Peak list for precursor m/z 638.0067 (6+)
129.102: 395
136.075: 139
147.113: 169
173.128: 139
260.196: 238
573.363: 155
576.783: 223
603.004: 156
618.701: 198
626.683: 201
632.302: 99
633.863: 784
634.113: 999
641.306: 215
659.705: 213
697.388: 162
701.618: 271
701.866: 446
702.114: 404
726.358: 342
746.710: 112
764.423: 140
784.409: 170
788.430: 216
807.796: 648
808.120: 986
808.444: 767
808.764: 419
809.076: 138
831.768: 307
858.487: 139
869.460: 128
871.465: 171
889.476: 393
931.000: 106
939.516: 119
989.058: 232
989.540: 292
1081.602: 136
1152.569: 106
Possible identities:
- KPVVYSNTIQSLAAIVRAMDTLGIEYGDKERKADA (confidence 0.90)
Calculated monoisotopic mass: 3821.9986 Da
Matched intensity: 22%
Fragment assignments:
- 136.08: immonium Y
- 576.78: y10^2
- 632.30: y11-H2O^2
- 641.31: y11^2
- 726.36: y13^2
- 746.71: y20^3
- 784.41: y21^3
- 788.43: b7
- 831.77: y23^3
- 869.46: y24^3
- 871.47: b8-H2O
- 889.48: b8
- 1152.57: y10

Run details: Sample organism: Homo sapiens. The sample: material: frontal cortex; clinical group: Alzheimer's disease. Peptides were generated by digestion with Lys-N. Acquired on Orbitrap Eclipse with HCD.